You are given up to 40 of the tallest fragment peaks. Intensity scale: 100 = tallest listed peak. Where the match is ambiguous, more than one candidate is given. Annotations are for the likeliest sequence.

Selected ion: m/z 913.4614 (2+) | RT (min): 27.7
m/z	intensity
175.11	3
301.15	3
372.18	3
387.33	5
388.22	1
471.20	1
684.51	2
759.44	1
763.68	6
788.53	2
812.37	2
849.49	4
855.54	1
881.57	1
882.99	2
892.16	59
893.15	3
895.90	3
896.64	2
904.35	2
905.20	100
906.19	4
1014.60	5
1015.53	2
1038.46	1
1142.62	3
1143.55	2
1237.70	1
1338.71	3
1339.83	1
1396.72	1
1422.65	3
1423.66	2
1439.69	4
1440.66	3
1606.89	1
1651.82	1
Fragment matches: 175.11 is y1; 301.15 is b3; 372.18 is b4; 387.33 is y3; 388.22 is y3 isotope; 684.51 is b7; 763.68 is y14^2; 788.53 is y7; 812.37 is b8; 904.35 is parent-H2O^2; 1014.60 is y9; 1015.53 is y9 isotope; 1038.46 is b10; 1142.62 is y10; 1143.55 is y10 isotope; 1237.70 is b12; 1338.71 is y12-NH3; 1339.83 is y12-NH3 isotope; 1422.65 is b14-NH3; 1423.66 is b14-NH3 isotope; 1439.69 is b14; 1440.66 is b14 isotope; 1651.82 is b16
Proposed sequence: [Carbamyl]-GAEAVGRQPEAQSDIVR (0.70)

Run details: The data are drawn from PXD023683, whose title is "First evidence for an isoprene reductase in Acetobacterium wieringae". Recorded for this sample: organism: enrichment culture (Acetobacterium wieringae and Comamonas sp.); material: cells; medium: H2/bicarbonate minimal medium; treatment: no isoprene; time: 10 days. Cleaved with trypsin. Recorded with HCD fragmentation (instrument: Orbitrap Fusion Lumos). The fragment scans are low resolution (about ±0.5 m/z).